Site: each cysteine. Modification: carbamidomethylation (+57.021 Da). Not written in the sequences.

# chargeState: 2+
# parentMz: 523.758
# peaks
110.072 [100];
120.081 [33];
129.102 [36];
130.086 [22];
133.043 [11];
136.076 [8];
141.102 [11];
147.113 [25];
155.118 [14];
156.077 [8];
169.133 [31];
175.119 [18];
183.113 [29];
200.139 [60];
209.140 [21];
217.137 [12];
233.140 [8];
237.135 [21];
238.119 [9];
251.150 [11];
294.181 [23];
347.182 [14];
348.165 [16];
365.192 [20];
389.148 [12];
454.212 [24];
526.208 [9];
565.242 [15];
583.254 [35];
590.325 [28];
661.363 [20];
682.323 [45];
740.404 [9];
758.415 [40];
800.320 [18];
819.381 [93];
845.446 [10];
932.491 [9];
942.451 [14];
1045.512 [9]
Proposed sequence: NLHVECFK
Certainty: 99%
Chemical formula: C46H71N13O13S
Calculated monoisotopic mass: 1045.5015 Da
Residues the ladder does not order: N1-L2
Ion assignments: immonium H (110.072), immonium F (120.081), y1-H2O (129.102), y1-NH3 (130.086), immonium C(cam) (133.043), y1 (147.113), a2 (200.139), internal HV-CO (209.140), internal HV (237.135), internal LH (251.150), y2 (294.181), b3-H2O (347.182), b3-NH3 (348.165), b3 (365.192), internal VEC (389.148), y3 (454.212), internal HVEC (526.208), y4-H2O (565.242), y4 (583.254), y5 (682.323), y6 (819.381)

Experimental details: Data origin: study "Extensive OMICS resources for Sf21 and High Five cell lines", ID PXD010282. The study covers Spodoptera frugiperda and Trichoplusia ni. Sample conditions: strain: Sf21; material: cells; extract: tryptic peptides, high pH reversed-phase prefractionated; method: MaxQuant Andromeda peak list, HCD FTMS. Digestion protease: trypsin. Charge deconvolution was applied to those fragments whose charge was readable.